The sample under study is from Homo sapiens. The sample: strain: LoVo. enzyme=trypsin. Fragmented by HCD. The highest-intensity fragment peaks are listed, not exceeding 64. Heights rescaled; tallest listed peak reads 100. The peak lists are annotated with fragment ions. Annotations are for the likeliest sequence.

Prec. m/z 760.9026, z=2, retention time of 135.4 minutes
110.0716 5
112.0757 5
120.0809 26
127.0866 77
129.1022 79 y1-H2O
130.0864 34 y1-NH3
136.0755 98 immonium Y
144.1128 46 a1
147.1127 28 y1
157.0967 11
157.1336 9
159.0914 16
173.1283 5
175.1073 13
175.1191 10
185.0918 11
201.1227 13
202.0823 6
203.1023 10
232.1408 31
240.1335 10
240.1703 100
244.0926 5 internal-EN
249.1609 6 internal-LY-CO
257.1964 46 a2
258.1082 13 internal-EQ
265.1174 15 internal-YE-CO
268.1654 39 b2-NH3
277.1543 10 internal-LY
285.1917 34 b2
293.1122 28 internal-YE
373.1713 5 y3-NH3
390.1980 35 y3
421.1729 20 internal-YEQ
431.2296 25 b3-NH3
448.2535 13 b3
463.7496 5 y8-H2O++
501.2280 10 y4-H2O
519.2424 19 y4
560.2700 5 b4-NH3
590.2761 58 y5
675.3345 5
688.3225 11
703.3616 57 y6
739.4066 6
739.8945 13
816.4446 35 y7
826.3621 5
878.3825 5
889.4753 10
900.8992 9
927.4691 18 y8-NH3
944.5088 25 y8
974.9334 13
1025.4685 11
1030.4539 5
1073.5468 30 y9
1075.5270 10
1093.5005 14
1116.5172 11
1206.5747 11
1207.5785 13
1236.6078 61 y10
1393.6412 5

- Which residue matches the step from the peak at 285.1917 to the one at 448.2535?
  The gap comes to 163.0618. The residue that fits is tyrosine (Y), residue mass 163.0633.

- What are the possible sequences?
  {"(carb)-KLYEQILAENEK": "99%"}

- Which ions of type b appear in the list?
  b2 and b3.

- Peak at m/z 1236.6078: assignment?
  m/z 1236.6078 is identified as y10, representing the last 10 residues (YEQILAENEK), charge 1+.

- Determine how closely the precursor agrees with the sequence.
  The mass error is +1.6 ppm, as the calculated m/z is 760.9014.

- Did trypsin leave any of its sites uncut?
  The chain stayed uncut after K1, which makes 1.